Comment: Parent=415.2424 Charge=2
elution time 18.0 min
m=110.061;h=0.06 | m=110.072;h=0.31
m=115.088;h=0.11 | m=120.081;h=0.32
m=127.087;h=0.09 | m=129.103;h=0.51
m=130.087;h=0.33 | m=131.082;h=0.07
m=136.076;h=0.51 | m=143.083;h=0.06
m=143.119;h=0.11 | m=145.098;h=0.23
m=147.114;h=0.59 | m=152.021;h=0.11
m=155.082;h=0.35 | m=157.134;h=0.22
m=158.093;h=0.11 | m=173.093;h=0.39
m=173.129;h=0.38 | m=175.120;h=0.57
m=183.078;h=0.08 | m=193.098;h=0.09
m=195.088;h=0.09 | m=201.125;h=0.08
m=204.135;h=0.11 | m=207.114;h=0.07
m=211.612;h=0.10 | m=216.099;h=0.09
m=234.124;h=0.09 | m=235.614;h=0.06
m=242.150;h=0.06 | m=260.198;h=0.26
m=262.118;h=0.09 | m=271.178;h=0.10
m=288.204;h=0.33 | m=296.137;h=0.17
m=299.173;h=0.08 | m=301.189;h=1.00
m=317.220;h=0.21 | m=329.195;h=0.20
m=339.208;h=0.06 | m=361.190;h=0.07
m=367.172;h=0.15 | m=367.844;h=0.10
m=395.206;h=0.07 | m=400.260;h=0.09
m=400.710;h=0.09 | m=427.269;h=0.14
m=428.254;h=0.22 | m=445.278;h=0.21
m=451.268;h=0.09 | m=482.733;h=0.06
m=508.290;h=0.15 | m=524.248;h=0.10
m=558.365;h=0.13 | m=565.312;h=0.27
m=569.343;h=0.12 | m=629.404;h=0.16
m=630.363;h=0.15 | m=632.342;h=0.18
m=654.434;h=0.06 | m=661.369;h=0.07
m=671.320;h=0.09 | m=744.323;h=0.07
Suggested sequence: EAAIQGIK, probability 99%
Mods: none
Bonds covered: 6 of 7
Precursor neutral mass: 828.470 Da
Order not fixed by the main ion series: E1-A2
Fragment annotation:
y1-H2O	129.103
y1-NH3	130.087
y1	147.114
a2	173.093
b2-H2O	183.078
y2	260.198
IQG internal	299.173
y3	317.220
y4-H2O	427.269
y4-NH3	428.254
y4	445.278
y5	558.365
y6	629.404

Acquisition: Proteolytic enzyme: trypsin. Peptide fragmentation: HCD.